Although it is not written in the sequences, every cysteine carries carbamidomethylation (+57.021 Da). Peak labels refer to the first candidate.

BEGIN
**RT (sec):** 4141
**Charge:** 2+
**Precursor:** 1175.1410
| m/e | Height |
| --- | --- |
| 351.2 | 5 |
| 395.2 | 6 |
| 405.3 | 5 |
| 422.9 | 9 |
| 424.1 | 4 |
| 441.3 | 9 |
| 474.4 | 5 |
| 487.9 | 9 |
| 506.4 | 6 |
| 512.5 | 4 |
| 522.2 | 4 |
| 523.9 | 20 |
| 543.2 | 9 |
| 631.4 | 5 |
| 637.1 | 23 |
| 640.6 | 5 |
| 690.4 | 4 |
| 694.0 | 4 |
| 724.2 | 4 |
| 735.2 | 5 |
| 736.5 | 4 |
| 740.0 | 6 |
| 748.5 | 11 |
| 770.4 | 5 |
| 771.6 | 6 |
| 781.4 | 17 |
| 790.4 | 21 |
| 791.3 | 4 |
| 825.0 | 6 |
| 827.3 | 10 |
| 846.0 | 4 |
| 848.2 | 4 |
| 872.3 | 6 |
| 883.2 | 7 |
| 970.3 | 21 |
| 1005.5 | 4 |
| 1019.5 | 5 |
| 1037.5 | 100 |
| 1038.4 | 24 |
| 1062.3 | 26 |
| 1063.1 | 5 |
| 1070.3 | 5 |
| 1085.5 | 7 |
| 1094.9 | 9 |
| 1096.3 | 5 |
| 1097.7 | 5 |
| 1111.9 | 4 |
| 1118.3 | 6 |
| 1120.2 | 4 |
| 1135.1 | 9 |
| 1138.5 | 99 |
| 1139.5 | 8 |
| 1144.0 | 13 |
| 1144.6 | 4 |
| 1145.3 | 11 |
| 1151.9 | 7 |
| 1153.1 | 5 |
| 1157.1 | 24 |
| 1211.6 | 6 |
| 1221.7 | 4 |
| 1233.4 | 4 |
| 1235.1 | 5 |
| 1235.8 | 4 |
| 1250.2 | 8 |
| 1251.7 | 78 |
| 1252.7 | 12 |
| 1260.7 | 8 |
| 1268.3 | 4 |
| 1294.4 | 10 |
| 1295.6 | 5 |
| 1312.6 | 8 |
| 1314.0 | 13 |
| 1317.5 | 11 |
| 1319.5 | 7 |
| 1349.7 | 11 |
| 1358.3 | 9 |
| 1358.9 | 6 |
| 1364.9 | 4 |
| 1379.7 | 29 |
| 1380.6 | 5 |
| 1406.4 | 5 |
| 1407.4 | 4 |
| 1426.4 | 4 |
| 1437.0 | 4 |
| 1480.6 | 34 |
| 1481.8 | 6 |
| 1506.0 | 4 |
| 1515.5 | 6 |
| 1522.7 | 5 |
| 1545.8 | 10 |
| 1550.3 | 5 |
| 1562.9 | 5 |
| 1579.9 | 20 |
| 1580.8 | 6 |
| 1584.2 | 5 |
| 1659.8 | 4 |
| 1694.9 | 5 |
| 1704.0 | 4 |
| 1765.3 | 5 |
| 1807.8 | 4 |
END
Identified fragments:
441.3	b4
637.1	b6-H2O
690.4	y12 2+
770.4	b7
781.4	y14-H2O 2+
790.4	y14 2+
827.3	y7
970.3	b9
1005.5	y18 2+
1019.5	y9-H2O
1037.5	y9
1038.4	y9 iso1
1062.3	y19 2+
1138.5	y10
1139.5	y10 iso1
1211.6	b11
1251.7	y11
1252.7	y11 iso1
1312.6	b12
1379.7	y12
1380.6	y12 iso1
1480.6	y13
1481.8	y13 iso1
1522.7	b14
1579.9	y14
1580.8	y14 iso1
1694.9	y15
1807.8	y16
ID: (pyro)-QDLTTLDVTKLTPLSHEVISR, 99%
PTMs: cyclisation to pyroglutamate on the N-terminus
Calculated monoisotopic mass: 2348.2587 Da
Precursor mass error: +3.7 ppm
Explained intensity: 56%
Cleavages seen: 12 of 20
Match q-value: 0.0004
Observed mass: 2348.267 Da
Residues whose order the peaks leave open: Q1-D2, P13-L14, S15-R21

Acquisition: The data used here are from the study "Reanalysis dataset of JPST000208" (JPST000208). The sample derives from Homo sapiens. Recorded for this sample: material: cultured cells; health: colorectal cancer; mixed cell lines: SW480 (non-metastatic) and SW620 (metastatic). Enzymatic digestion was performed using trypsin. Instrument | LTQ Orbitrap Velos. Expect fragment mass errors of up to 0.5 m/z.